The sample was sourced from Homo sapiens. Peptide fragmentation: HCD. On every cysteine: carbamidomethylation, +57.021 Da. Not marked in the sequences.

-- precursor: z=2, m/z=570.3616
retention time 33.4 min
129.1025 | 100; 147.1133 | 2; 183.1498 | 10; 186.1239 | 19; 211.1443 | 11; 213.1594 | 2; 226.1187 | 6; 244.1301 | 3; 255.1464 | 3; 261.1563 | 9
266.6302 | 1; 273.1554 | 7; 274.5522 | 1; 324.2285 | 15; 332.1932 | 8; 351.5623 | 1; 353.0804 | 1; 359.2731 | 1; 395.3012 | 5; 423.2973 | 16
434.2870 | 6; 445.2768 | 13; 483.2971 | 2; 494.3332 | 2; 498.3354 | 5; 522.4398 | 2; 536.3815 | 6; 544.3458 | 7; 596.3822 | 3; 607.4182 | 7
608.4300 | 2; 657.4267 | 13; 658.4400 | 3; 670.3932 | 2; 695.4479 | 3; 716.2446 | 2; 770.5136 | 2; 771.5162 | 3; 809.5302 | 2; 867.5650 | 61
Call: SGKPILVLANK (almost certain, 99%)
Chemical formula: C52H94N14O14; Precursor error: +1.1 ppm; Share of listed intensity explained: 79%; Neutral mass: 1138.709 Da
Fragment annotation: 147.1133 is y1 +K, 261.1563 is y2 +N, 332.1932 is y3 +A, 445.2768 is y4 +L, 544.3458 is y5 +V, 657.4267 is y6 +L, 770.5136 is y7 +I, 867.5650 is y8 +P, 434.2870 is y8++, 498.3354 is y9++ +K, 273.1554 is b3 +SGK, 483.2971 is b5 +PI, 596.3822 is b6 +L, 695.4479 is b7 +V, 129.1025 is y1-H2O, 244.1301 is y2-NH3, 255.1464 is b3-H2O, 324.2285 is int(PIL), 423.2973 is int(PILV), 536.3815 is int(PILVL), 607.4182 is int(PILVLA)